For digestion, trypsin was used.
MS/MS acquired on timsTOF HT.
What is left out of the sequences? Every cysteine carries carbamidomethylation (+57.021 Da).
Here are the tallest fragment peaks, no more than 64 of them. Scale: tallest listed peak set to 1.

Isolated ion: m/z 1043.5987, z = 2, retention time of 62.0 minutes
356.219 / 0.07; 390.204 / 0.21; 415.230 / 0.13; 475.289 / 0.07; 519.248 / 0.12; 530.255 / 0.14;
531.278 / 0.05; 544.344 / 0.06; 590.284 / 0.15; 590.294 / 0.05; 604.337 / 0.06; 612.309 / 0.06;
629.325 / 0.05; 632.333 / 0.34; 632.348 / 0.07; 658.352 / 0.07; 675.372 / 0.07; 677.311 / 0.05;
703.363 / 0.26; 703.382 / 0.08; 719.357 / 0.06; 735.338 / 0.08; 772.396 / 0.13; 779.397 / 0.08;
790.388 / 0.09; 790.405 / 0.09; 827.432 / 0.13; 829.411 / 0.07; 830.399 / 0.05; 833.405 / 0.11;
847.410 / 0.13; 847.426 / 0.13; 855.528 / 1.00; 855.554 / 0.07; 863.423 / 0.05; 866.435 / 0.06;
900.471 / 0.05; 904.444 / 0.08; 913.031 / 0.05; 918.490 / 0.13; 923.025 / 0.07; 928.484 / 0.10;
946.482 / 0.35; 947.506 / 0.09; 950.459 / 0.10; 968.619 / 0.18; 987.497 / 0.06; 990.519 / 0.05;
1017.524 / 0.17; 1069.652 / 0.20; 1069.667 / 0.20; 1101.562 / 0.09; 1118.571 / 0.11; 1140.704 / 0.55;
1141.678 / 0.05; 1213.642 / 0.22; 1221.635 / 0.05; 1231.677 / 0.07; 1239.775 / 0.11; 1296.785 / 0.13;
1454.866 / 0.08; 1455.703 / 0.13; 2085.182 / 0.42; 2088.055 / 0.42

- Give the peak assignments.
  b3+ at 390.204; y5+ at 544.344; a5+ at 604.337; b5+ at 632.333; a6+ at 675.372; b6+ at 703.363; b7-H2O+ at 772.396; b7+ at 790.405; b8-H2O+ at 829.411; b8+ at 847.426; y8+ at 855.528; b9-H2O+ at 928.484; b9+ at 946.482; y9+ at 968.619; b10+ at 1017.524; y10+ at 1069.667; b11+ at 1118.571; y11+ at 1140.704; b12-H2O+ at 1213.642; b12+ at 1231.677; y12+ at 1239.775; y13+ at 1296.785; y15+ at 1454.866

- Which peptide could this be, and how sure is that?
  IEFIEASGVATLPLTNIGLK
How sure: confident, 99%
Competing matches: none found
Likely interfering peptide: LEEFIFSGTISGIYDPNGK (2+, m/z 1044.02): y4+ at 415.230; b4+ at 519.248; b6+ at 779.397; b7+ at 866.435; y9+ at 950.459